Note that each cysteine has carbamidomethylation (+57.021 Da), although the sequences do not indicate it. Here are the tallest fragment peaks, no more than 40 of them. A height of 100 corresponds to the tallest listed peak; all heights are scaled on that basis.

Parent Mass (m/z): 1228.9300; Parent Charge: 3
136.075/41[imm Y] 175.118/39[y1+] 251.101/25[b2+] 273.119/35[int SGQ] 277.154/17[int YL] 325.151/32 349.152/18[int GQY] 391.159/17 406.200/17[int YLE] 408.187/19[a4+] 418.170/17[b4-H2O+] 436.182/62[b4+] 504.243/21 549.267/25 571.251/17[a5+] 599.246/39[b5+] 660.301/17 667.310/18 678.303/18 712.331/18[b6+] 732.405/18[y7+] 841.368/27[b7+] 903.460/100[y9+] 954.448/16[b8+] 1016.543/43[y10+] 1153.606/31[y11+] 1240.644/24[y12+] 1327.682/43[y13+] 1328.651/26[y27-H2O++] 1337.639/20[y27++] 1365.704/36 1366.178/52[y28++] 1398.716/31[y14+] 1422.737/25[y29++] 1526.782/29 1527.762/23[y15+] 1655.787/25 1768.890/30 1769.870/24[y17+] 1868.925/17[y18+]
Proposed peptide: YSGQYLELGGAIDSGAAYVLEQ[Deamidated]ASSHIGNSTQAAVR, probability 45%; else YSGQYLELGGAIDSGAAYVLEQASSHIGNSTQAAVR as its M+1 isotope, probability 25%; else another sequence or form, probability 30%
Either deamidation, or the instrument picked a heavier isotope.

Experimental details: Source organism: Rattus norvegicus. The proteins were cleaved with trypsin. Instrument for these spectra: Q Exactive.